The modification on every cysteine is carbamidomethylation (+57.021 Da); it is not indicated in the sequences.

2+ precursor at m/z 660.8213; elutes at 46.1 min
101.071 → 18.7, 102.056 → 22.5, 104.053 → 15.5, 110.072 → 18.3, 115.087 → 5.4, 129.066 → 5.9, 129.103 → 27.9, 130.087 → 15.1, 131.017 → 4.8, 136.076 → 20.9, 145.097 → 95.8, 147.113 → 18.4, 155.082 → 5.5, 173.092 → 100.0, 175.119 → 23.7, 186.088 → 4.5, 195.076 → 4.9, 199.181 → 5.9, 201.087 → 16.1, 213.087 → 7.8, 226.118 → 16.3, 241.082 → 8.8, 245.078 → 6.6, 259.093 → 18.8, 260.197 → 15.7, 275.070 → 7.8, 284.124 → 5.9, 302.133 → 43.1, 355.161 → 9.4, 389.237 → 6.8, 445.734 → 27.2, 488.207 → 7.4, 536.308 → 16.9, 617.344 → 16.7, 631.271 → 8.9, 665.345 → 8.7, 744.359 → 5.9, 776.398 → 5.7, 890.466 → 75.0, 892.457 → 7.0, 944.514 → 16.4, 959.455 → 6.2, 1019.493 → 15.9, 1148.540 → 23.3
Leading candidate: TAEEPQEFELK
P(correct): 0.99
Formula: C58H89N13O22
Bond coverage: 8 of 10
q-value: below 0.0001
Source protein: Uncharacterized protein (Pden_1094, A1B108)
Measured neutral mass: 1319.628 Da
Fragment assignments: y1 147.113 | y2 260.197 | y3 389.237 | y4 536.308 | y5 665.345 | y7 890.466 | y7++ 445.734 | y8 1019.493 | y9 1148.540 | b2 173.092 | b3 302.133 | y1-H2O 129.103 | y1-NH3 130.087 | y6-NH3 776.398 | b2-H2O 155.082 | b3-H2O 284.124 | a2 145.097 | internal AE 201.087 | internal PQ 226.118 | internal EE-H2O 241.082 | internal EE 259.093 | internal EPQ 355.161 | internal PQEFE 631.271 | internal PQEFEL 744.359 | imm Q 101.071 | imm E 102.056

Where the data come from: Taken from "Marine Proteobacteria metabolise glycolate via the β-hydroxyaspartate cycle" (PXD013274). Species of origin: Paracoccus denitrificans PD1222. The sample: strain: PD1222; material: cells; time: mid-exponential phase; extract: SDS lysate, tryptic peptides (SP3). Digestion enzyme: trypsin. MS/MS acquired on Q Exactive.